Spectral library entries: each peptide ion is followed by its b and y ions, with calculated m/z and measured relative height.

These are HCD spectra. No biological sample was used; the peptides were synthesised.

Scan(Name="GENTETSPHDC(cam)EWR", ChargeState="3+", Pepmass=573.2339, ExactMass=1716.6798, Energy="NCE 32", peak_list=[(1316.5325, 3, "y10"), (1187.4899, 11, "y9"), (1086.4421, 13, "y8"), (999.4101, 43, "y7"), (902.3574, 15, "y6"), (766.3151, 30, "y12²⁺"), (765.2985, 32, "y5"), (709.2937, 24, "y11²⁺"), (658.7698, 21, "y10²⁺"), (650.2715, 46, "y4"), (632.2522, 1, "b6"), (594.2485, 41, "y9²⁺"), (543.7247, 24, "y8²⁺"), (534.7151, 5, "b10²⁺"), (531.2045, 1, "b5"), (500.2087, 100, "y7²⁺"), (451.6823, 39, "y6²⁺"), (402.1619, 7, "b4"), (383.1529, 2, "y5²⁺"), (361.1983, 38, "y2"), (301.1143, 8, "b3"), (187.0713, 52, "b2"), (175.1190, 13, "y1")])

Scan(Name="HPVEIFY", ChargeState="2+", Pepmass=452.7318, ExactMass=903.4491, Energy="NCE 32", peak_list=[(723.3824, 18, "b6"), (576.3140, 71, "b5"), (463.2299, 57, "b4"), (334.1874, 8, "b3"), (329.1496, 14, "y2"), (235.1190, 51, "b2"), (182.0812, 100, "y1")])

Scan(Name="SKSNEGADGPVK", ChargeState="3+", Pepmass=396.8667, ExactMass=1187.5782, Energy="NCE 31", peak_list=[(846.3588, 2, "b9"), (772.3835, 2, "y8"), (643.3409, 49, "y7"), (603.2733, 14, "b6"), (586.3195, 32, "y6"), (551.2804, 2, "y11²⁺"), (546.2518, 7, "b5"), (515.2824, 94, "y5"), (417.2092, 20, "b4"), (400.2554, 100, "y4"), (343.2340, 24, "y3"), (303.1663, 4, "b3"), (302.1403, 6, "b6²⁺"), (293.6634, 2, "y6²⁺"), (273.6295, 12, "b5²⁺"), (258.1448, 3, "y5²⁺"), (246.1812, 10, "y2"), (216.1343, 20, "b2"), (209.1082, 1, "b4²⁺"), (200.6314, 2, "y4²⁺"), (172.1206, 3, "y3²⁺"), (147.1128, 35, "y1")])

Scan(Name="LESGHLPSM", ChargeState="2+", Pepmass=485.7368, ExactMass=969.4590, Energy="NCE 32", peak_list=[(857.3822, 19, "y8"), (821.4152, 8, "b8"), (734.3832, 3, "b7"), (728.3396, 36, "y7"), (641.3076, 4, "y6"), (637.3304, 35, "b6"), (584.2861, 7, "y5"), (524.2463, 100, "b5"), (447.2272, 21, "y4"), (334.1431, 50, "y3"), (330.1660, 3, "b3"), (319.1689, 3, "b6²⁺"), (243.1339, 50, "b2"), (237.0903, 22, "y2"), (150.0583, 39, "y1")])

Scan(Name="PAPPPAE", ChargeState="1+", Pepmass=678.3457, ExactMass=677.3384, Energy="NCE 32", peak_list=[(581.2930, 1, "y6"), (510.2558, 100, "y5"), (413.2031, 39, "y4"), (363.2027, 5, "b4"), (316.1503, 10, "y3"), (266.1499, 3, "b3"), (169.0972, 7, "b2")])

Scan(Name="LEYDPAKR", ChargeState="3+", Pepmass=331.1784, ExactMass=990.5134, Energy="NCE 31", peak_list=[(749.3940, 2, "y6"), (586.3307, 12, "y5"), (471.3038, 100, "y4"), (375.2007, 2, "y6²⁺"), (374.2510, 35, "y3"), (303.2139, 12, "y2"), (293.6690, 3, "y5²⁺"), (243.1339, 5, "b2"), (236.1555, 53, "y4²⁺"), (175.1190, 26, "y1")])